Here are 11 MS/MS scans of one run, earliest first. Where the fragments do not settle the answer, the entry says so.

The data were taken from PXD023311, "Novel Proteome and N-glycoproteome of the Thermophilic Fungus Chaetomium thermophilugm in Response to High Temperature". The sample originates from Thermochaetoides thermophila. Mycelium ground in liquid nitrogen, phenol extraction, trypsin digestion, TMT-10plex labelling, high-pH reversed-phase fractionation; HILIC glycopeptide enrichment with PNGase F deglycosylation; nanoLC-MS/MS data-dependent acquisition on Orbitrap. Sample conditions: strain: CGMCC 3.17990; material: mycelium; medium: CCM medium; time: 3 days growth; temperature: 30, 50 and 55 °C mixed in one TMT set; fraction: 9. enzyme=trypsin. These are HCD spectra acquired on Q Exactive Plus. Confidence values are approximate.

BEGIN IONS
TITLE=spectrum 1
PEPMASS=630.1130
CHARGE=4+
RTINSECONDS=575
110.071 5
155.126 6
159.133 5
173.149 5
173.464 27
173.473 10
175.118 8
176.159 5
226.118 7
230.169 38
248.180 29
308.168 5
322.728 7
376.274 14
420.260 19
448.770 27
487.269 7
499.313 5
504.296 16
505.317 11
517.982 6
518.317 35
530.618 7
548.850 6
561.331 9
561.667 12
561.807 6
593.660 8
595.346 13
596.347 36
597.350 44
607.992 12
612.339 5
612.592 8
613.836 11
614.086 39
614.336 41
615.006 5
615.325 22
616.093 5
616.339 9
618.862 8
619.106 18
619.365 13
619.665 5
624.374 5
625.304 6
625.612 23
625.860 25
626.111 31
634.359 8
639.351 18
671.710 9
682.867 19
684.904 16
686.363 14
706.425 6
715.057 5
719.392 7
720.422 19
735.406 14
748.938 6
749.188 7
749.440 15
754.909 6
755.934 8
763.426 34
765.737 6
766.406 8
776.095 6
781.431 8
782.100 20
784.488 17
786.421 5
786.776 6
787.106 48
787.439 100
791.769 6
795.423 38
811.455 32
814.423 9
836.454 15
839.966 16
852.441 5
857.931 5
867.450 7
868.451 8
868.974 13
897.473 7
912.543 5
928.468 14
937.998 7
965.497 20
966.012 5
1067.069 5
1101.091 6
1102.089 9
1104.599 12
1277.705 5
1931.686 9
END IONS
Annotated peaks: 110.071 [imm(H)] | 230.169 [intact tag] | 376.274 [y1] | 448.770 [b3++] | 505.317 [y2] | 518.317 [b7+++] | 561.331 [b8+++] | 561.667 [b8+++ 13C] | 625.612 [parent-H2O++++] | 625.860 [parent-NH3++++] | 626.111 [parent-NH3++++ 13C] | 634.359 [y3] | 671.710 [b11+++] | 719.392 [y8++] | 735.406 [y4] | 754.909 [y9++] | 811.455 [y10++] | 836.454 [y5] | 868.974 [y11++] | 965.497 [y6] | 966.012 [y12++]
First choice: (+229.16)-K(+229.16)H(+57.02)DLAK(+229.16)DETTEEK(+229.16) - toss-up / (+229.16)-K(+229.16)HD(+57.02)LAK(+229.16)DETTEEK(+229.16) - long shot

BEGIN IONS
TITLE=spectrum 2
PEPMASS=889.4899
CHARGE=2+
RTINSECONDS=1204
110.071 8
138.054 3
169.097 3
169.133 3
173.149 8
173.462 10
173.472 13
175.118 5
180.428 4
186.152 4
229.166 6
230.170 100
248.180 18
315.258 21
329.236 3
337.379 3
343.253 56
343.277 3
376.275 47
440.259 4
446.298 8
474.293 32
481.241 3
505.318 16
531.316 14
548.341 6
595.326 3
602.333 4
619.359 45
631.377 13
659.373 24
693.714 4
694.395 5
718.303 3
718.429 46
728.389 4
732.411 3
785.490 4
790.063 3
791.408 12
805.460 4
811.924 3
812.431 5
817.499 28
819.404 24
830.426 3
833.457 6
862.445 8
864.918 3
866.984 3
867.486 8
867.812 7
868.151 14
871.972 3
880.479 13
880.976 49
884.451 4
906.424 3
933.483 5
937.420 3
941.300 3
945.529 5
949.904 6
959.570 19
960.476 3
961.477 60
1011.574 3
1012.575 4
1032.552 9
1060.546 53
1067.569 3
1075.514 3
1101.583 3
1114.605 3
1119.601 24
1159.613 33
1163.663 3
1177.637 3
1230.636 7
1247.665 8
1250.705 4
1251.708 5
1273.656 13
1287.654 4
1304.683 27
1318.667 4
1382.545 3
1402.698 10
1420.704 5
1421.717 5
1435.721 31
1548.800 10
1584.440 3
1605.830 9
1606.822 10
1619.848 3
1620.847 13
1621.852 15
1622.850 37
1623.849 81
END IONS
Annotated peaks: 230.170 [intact tag] | 315.258 [a1] | 343.253 [b1] | 376.275 [y1] | 446.298 [a2] | 474.293 [b2] | 505.318 [y2] | 531.316 [b3] | 602.333 [y3-NH3] | 619.359 [y3] | 631.377 [a4] | 659.373 [b4] | 718.429 [y4] | 791.408 [a5] | 817.499 [y5] | 819.404 [b5] | 880.479 [parent-H2O++] | 880.976 [parent-NH3++] | 933.483 [a7] | 959.570 [y7] | 961.477 [b7] | 1032.552 [a8] | 1060.546 [b8] | 1101.583 [y8-H2O] | 1119.601 [y8] | 1159.613 [b9] | 1230.636 [y9-NH3] | 1247.665 [y9] | 1273.656 [b10] | 1287.654 [y10-NH3] | 1304.683 [y10] | 1402.698 [b11] | 1435.721 [y11]
First choice: (+229.16)-LMGQC(+57.02)AAVVNEK(+229.16) - near certain
PTMs: a TMT 6/10/11-plex tag on the N-terminus, carbamidomethylation on C5 and a TMT 6/10/11-plex tag on K12

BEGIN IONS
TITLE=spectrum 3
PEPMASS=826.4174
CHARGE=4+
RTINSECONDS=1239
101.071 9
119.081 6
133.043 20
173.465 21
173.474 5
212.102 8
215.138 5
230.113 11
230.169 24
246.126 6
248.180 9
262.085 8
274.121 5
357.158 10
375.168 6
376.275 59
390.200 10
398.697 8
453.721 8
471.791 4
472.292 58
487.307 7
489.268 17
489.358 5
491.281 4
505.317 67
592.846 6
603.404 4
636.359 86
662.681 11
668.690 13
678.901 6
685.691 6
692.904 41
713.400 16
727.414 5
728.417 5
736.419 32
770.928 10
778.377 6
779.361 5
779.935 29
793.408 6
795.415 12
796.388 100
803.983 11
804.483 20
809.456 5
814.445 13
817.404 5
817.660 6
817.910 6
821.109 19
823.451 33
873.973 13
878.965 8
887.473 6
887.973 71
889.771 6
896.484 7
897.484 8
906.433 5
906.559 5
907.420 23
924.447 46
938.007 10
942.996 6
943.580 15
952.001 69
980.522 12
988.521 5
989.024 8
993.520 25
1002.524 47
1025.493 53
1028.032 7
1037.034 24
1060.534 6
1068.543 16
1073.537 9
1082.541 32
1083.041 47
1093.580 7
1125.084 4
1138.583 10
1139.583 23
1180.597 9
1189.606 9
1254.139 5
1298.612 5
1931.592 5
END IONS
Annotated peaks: 101.071 [imm(Q)] | 133.043 [imm(C(cam))] | 212.102 [int. QT-H2O] | 215.138 [int. LT] | 230.113 [int. QT] | 230.169 [intact tag] | 246.126 [int. C(+57.02)L-CO] | 262.085 [int. TC(+57.02)] | 274.121 [int. C(+57.02)L] | 357.158 [int. TC(+57.02)L-H2O] | 375.168 [int. TC(+57.02)L] | 376.275 [y1] | 390.200 [b1] | 398.697 [y4++] | 453.721 [y5-H2O++] | 472.292 [b4++] | 487.307 [y2-H2O] | 489.268 [b2] | 505.317 [y2] | 592.846 [b7++] | 636.359 [y3] | 692.904 [b9++] | 727.414 [b10-H2O++] | 736.419 [b10++] | 770.928 [b11-H2O++] | 778.377 [y4-H2O] | 779.361 [y4-NH3] | 779.935 [b11++] | 796.388 [y4] | 814.445 [b12-H2O++] | 823.451 [b12++] | 878.965 [b13-H2O++] | 887.973 [b13++] | 906.433 [y5-H2O] | 907.420 [y5-NH3] | 924.447 [y5] | 942.996 [b14-H2O++] | 943.580 [b4] | 952.001 [b14++] | 993.520 [b15-H2O++] | 1002.524 [b15++] | 1025.493 [y6] | 1073.537 [b16-H2O++] | 1082.541 [b16++] | 1083.041 [b16++ 13C] | 1138.583 [y7] | 1139.583 [y7 13C] | 1180.597 [b18-H2O++] | 1189.606 [b18++] | 1298.612 [y8]
First choice: (+229.16)-C(+57.02)VPK(+229.16)PGSSLSSSEQTC(+57.02)LTQC(+57.02)MEK(+229.16) picked at isotope +1 - near certain
PTMs: a TMT 6/10/11-plex tag on the N-terminus, carbamidomethylation on C1, a TMT 6/10/11-plex tag on K4, carbamidomethylation on C16, carbamidomethylation on C20 and a TMT 6/10/11-plex tag on K23

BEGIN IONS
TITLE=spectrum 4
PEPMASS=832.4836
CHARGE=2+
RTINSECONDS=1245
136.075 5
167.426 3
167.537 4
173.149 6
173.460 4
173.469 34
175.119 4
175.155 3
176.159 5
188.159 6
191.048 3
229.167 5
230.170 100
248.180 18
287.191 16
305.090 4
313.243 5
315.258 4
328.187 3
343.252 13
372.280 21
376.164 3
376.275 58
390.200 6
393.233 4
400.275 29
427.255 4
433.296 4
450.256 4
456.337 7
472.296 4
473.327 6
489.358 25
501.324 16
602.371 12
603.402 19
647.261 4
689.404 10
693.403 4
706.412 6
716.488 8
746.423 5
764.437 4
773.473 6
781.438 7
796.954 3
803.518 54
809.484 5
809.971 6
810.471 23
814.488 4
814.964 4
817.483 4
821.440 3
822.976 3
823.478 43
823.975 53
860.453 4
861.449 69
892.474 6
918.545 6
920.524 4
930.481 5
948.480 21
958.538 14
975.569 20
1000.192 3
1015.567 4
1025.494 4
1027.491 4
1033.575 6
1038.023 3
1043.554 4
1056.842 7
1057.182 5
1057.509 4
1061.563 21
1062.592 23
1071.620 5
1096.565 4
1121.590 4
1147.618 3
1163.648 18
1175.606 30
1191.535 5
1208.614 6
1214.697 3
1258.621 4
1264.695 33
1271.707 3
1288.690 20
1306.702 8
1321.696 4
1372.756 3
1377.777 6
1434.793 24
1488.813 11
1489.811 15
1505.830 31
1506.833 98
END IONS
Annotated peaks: 230.170 [intact tag] | 287.191 [b1] | 372.280 [a2] | 376.275 [y1] | 400.275 [b2] | 473.327 [a3] | 489.358 [y2] | 501.324 [b3] | 602.371 [b4] | 603.402 [y3] | 689.404 [b5] | 716.488 [y4] | 746.423 [b6] | 803.518 [y5] | 823.478 [parent-H2O++] | 823.975 [parent-NH3++] | 861.449 [b7] | 918.545 [y6] | 930.481 [b8-H2O] | 948.480 [b8] | 958.538 [y7-NH3] | 975.569 [y7] | 1033.575 [a9] | 1043.554 [b9-H2O] | 1061.563 [b9] | 1062.592 [y8] | 1147.618 [a10] | 1163.648 [y9] | 1175.606 [b10] | 1264.695 [y10] | 1288.690 [b11] | 1377.777 [y11]
First choice: (+229.16)-GITTSGDSLNLK(+229.16) - near certain
PTMs: a TMT 6/10/11-plex tag on the N-terminus and a TMT 6/10/11-plex tag on K12

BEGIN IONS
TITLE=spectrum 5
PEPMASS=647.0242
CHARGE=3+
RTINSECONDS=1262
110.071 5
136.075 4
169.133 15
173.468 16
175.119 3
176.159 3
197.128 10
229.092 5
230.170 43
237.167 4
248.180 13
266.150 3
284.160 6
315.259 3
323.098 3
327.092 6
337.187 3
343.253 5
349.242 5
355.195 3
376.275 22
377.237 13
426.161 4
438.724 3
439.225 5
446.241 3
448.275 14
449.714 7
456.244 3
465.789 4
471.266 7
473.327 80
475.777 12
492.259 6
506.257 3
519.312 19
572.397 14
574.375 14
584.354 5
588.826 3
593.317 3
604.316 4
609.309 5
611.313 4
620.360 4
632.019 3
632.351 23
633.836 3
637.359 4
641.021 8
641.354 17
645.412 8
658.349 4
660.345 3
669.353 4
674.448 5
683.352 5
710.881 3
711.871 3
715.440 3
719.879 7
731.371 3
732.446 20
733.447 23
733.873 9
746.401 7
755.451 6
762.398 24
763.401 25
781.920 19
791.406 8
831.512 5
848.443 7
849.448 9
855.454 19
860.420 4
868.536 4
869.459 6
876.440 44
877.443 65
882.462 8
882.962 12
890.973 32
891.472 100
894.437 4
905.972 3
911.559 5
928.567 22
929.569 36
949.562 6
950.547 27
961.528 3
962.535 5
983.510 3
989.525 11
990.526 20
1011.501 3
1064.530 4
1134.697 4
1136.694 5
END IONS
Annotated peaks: -
First choice: unassigned

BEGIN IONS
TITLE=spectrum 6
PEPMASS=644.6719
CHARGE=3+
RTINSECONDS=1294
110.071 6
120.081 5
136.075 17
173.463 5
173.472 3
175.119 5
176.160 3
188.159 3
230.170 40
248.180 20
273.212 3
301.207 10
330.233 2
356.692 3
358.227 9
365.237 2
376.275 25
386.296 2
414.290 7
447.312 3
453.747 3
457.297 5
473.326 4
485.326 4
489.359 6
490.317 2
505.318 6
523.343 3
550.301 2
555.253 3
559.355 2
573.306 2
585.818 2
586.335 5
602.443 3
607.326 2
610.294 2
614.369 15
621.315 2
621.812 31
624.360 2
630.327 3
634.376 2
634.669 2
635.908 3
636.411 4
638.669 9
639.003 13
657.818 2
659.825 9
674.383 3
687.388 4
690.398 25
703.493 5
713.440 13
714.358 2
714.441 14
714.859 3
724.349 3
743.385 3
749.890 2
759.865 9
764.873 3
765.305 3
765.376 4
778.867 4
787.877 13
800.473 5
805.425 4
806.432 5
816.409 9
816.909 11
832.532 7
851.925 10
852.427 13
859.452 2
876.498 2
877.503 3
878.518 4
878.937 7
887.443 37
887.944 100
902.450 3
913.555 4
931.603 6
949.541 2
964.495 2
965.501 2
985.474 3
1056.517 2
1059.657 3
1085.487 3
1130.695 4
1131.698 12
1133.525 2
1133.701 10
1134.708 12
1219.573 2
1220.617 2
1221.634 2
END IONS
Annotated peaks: 136.075 [imm(Y)] | 230.170 [intact tag] | 273.212 [a1] | 301.207 [b1] | 376.275 [y1] | 386.296 [a2] | 414.290 [b2] | 485.326 [b3] | 505.318 [y2] | 610.294 [y9++] | 614.369 [b4] | 638.669 [parent-H2O+++] | 639.003 [parent-NH3+++] | 659.825 [y10++] | 690.398 [y4] | 713.440 [b5] | 724.349 [y11++] | 759.865 [y12++] | 816.409 [y13++] | 816.909 [y13++ 13C] | 876.498 [b6] | 985.474 [y7] | 1056.517 [y8] | 1219.573 [y9]
First choice: (+229.16)-AIAEVYASADGQEK(+229.16), carrying a sodium ion in place of a proton (+21.982 Da) at an undetermined site - very likely

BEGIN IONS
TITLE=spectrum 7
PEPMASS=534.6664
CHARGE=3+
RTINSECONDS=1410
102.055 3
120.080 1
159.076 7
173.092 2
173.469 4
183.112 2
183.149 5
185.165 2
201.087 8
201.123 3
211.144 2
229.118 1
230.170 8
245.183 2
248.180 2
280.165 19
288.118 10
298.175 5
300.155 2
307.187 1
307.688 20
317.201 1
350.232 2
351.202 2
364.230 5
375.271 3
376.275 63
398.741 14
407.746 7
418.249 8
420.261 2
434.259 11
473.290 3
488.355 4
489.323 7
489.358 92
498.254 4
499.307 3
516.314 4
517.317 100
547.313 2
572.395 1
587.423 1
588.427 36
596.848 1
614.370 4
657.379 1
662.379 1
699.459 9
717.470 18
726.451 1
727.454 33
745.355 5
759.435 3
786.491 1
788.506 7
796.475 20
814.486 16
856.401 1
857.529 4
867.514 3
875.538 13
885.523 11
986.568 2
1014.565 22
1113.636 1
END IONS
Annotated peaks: 102.055 [imm(E)] | 159.076 [int. SA] | 173.092 [int. AE-CO] | 183.112 [int. TV-H2O] | 183.149 [int. PI-CO] | 201.087 [int. AE] | 201.123 [int. TV] | 211.144 [int. PI] | 229.118 [int. EV] | 230.170 [intact tag] | 245.183 [y2++] | 280.165 [int. TVP-H2O] | 288.118 [int. SAE] | 298.175 [int. TVP] | 300.155 [int. AEV] | 317.201 [b1] | 350.232 [y4-H2O++] | 376.275 [y1] | 418.249 [b2] | 489.323 [a3] | 489.358 [y2] | 498.254 [int. PISAE] | 499.307 [b3-H2O] | 517.317 [b3] | 588.427 [y3] | 614.370 [b4] | 699.459 [y4-H2O] | 717.470 [y4] | 727.454 [b5] | 786.491 [a6] | 788.506 [y5] | 796.475 [b6-H2O] | 814.486 [b6] | 857.529 [y6-H2O] | 867.514 [b7-H2O] | 875.538 [y6] | 885.523 [b7] | 986.568 [a8] | 1014.565 [b8] | 1113.636 [b9]
First choice: (+229.16)-STVPISAEVLK(+229.16) - near certain
PTMs: a TMT 6/10/11-plex tag on the N-terminus and a TMT 6/10/11-plex tag on K11

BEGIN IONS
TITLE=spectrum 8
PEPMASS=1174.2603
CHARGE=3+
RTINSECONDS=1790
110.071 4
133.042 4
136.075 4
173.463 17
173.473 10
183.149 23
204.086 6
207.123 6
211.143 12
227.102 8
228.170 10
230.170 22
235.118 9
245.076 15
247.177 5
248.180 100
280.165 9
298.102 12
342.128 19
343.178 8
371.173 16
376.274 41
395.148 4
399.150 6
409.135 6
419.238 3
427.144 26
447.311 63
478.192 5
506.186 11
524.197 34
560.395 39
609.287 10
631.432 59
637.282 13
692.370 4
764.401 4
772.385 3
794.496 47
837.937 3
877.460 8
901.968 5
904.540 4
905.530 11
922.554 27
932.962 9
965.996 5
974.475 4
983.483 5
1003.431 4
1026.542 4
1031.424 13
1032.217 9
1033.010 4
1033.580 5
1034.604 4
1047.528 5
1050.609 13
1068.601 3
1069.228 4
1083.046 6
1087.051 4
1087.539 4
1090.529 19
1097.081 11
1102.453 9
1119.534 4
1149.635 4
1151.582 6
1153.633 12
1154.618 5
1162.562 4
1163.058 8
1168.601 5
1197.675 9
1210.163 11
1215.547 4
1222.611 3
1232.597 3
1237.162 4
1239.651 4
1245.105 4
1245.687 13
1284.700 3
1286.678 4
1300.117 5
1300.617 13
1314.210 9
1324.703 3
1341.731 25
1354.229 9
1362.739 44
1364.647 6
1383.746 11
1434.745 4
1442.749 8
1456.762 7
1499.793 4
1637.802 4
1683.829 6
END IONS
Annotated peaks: -
First choice: no peptide assigned

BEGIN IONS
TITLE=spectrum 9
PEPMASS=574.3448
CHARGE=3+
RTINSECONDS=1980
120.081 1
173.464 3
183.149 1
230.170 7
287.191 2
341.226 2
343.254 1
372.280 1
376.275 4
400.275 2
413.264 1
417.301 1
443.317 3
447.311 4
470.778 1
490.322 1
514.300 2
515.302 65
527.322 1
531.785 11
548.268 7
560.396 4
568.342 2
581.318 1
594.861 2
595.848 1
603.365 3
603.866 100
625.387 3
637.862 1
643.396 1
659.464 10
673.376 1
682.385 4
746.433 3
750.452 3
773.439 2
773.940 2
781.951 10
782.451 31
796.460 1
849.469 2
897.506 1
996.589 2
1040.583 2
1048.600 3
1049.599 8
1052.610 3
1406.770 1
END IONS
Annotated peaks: 230.170 [intact tag] | 287.191 [b1] | 372.280 [a2] | 376.275 [y1] | 400.275 [b2] | 447.311 [y2] | 515.302 [b3] | 548.268 [int. PLSLD(+21.98)] | 560.396 [y3] | 568.342 [parent-H2O+++] | 594.861 [y9-H2O++] | 603.866 [y9++] | 659.464 [y4] | 996.589 [y7]
First choice: (+229.16)-GIDPLSLDVLAK(+229.16) with a sodium ion in place of a proton (+21.982 Da); the site is not settled - very likely

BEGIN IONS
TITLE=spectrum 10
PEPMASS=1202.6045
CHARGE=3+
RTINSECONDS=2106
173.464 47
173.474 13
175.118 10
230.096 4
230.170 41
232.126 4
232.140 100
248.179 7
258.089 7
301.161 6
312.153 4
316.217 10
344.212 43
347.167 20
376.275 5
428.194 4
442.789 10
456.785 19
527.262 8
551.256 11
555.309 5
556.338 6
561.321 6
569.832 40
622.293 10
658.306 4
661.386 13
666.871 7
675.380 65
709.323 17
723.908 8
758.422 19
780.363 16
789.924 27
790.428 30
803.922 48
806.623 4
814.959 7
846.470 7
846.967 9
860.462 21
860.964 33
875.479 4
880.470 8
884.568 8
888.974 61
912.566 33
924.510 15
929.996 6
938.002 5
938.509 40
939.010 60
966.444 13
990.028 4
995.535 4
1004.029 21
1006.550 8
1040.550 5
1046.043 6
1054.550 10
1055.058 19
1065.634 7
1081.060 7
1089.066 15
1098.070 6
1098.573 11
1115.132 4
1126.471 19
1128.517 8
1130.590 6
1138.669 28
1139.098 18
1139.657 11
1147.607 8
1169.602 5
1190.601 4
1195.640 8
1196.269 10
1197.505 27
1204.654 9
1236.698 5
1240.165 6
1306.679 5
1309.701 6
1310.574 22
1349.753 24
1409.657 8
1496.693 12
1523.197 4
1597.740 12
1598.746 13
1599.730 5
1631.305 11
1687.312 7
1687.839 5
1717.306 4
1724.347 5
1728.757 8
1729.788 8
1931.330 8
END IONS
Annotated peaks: 175.118 [y1] | 230.096 [int. PC(+57.02)-CO] | 230.170 [intact tag] | 232.140 [y2] | 258.089 [int. PC(+57.02)] | 316.217 [a1] | 344.212 [b1] | 347.167 [y3] | 428.194 [int. PC(+57.02)LG] | 456.785 [b4++] | 527.262 [int. PC(+57.02)LGV] | 551.256 [y5] | 555.309 [b3] | 561.321 [b6-NH3++] | 569.832 [b6++] | 622.293 [y6] | 658.306 [int. PC(+57.02)LGVM] | 666.871 [b8-NH3++] | 675.380 [b8++] | 709.323 [y7] | 723.908 [b9++] | 780.363 [y8] | 803.922 [b10++] | 860.462 [b11++] | 860.964 [b11++ 13C] | 880.470 [b12-NH3++] | 884.568 [a4] | 888.974 [b12++] | 912.566 [b4] | 929.996 [b13-NH3++] | 938.509 [b13++] | 939.010 [b13++ 13C] | 966.444 [y9] | 1004.029 [b14++] | 1046.043 [b15-NH3++] | 1054.550 [b15++] | 1055.058 [b15++ 13C] | 1089.066 [b16-H2O++] | 1098.070 [b16++] | 1098.573 [b16++ 13C] | 1126.471 [y10] | 1138.669 [b6] | 1139.098 [b17-NH3++] | 1147.607 [b17++] | 1195.640 [b18-NH3++] | 1197.505 [y11] | 1349.753 [b8] | 1409.657 [y13] | 1496.693 [y14] | 1597.740 [y15] | 1598.746 [y15 13C]
First choice: (+229.16)-NPNK(+229.16)PEPNPC(+57.02)LGVMTSVLAC(+57.02)WASAGFN(+0.98)GR picked at isotope +2 - very likely
PTMs: a TMT 6/10/11-plex tag on the N-terminus, a TMT 6/10/11-plex tag on K4, carbamidomethylation on C10, carbamidomethylation on C20 and deamidation on N27

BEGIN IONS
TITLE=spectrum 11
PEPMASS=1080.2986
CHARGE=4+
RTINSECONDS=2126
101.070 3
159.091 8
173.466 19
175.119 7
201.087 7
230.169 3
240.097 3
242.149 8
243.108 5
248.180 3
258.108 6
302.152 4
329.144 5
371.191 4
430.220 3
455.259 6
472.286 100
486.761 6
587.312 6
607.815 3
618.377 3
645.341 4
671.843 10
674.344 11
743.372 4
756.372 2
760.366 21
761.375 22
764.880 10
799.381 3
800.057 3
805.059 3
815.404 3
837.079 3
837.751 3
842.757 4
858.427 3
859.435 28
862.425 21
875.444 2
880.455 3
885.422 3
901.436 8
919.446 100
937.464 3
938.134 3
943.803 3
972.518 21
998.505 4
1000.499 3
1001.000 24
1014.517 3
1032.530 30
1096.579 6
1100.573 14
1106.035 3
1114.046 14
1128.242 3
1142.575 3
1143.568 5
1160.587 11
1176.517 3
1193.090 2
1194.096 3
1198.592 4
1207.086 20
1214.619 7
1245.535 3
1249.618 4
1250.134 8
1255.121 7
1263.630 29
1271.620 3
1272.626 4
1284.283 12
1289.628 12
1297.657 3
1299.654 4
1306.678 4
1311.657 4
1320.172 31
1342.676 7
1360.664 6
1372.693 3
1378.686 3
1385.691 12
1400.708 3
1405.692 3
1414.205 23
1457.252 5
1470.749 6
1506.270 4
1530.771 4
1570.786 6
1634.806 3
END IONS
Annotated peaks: 101.070 [imm(Q)] | 159.091 [imm(W)] | 175.119 [y1] | 201.087 [int. AE] | 230.169 [intact tag] | 240.097 [int. EQ-H2O] | 242.149 [int. LQ] | 243.108 [int. QN] | 258.108 [int. EQ] | 329.144 [int. QAE] | 371.191 [int. EQI] | 455.259 [y4-NH3] | 472.286 [y4] | 587.312 [y5] | 645.341 [b4] | 674.344 [y6] | 743.372 [y7-H2O] | 760.366 [b5] | 761.375 [y7] | 859.435 [b6] | 862.425 [y8] | 901.436 [y9-H2O] | 919.446 [y9] | 972.518 [b7] | 1001.000 [b15++] | 1014.517 [y10-H2O] | 1032.530 [y10] | 1100.573 [b8] | 1114.046 [b17++] | 1142.575 [y11-H2O] | 1143.568 [y11-NH3] | 1160.587 [y11] | 1207.086 [b18++] | 1214.619 [b9] | 1255.121 [b19-NH3++] | 1263.630 [b19++] | 1271.620 [y12-H2O] | 1272.626 [y12-H2O 13C] | 1289.628 [y12] | 1311.657 [b20-NH3++] | 1320.172 [b20++] | 1342.676 [b10] | 1360.664 [y13] | 1385.691 [y25-H2O++] | 1530.771 [y15]
First choice: (+229.16)-SQAEDVLQNQWTSQRPEWLLM(+15.99)GLAEQIGTSSDPSLR picked at isotope +2 - very likely
PTMs: a TMT 6/10/11-plex tag on the N-terminus and oxidation on M21